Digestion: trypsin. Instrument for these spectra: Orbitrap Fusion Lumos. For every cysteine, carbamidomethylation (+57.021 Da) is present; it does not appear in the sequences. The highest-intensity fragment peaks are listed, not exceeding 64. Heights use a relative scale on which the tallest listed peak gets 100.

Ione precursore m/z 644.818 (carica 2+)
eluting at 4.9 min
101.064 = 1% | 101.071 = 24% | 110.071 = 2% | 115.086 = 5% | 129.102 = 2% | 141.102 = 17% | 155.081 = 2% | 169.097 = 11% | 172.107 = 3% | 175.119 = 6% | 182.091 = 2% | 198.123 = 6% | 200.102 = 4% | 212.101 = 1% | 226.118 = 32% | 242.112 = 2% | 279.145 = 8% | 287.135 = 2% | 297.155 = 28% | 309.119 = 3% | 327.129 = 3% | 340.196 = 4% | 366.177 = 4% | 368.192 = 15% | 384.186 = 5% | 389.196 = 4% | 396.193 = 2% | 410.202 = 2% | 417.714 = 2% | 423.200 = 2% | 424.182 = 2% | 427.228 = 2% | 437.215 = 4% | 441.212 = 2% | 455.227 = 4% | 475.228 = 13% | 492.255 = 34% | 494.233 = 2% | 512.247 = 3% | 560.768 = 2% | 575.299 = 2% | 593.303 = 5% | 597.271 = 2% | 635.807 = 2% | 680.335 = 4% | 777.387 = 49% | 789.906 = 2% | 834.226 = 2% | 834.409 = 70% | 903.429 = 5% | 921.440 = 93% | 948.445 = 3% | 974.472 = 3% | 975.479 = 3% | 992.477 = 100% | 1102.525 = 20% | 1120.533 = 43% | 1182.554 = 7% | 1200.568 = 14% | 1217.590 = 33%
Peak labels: immonium Q 101.07 | a2 141.10 | GP internal 155.08 | b2 169.10 | QA-CO internal 172.11 | y1 175.12 | PQ-CO internal 198.12 | QA internal 200.10 | PQ internal 226.12 | SGP internal 242.11 | b3-H2O 279.15 | QAS internal 287.14 | b3 297.16 | a4 340.20 | b4 368.19 | PQAS internal 384.19 | y7^2 389.20 | a5 427.23 | b5-H2O 437.22 | PQASG internal 441.21 | b5 455.23 | y4-NH3 475.23 | y4 492.26 | b6-H2O 494.23 | b6 512.25 | y11^2 560.77 | y5 593.30 | precursor-H2O^2 635.81 | y6 680.34 | y7 777.39 | y8 834.41 | y9-H2O 903.43 | y9 921.44 | y10-H2O 974.47 | y10-H2O 13C 975.48 | y10 992.48 | y11-H2O 1102.53 | y11 1120.53 | y12-NH3 1200.57 | y12 1217.59
Candidate peptides:
  APQASGPSTPGYR, probability 99%
Chemical formula: C55H85N17O19
Theoretical neutral mass: 1287.6208 Da
Explained intensity: 93%
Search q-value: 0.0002
Precursor neutral mass: 1287.621 Da
Residues the ladder does not order: P10-Y12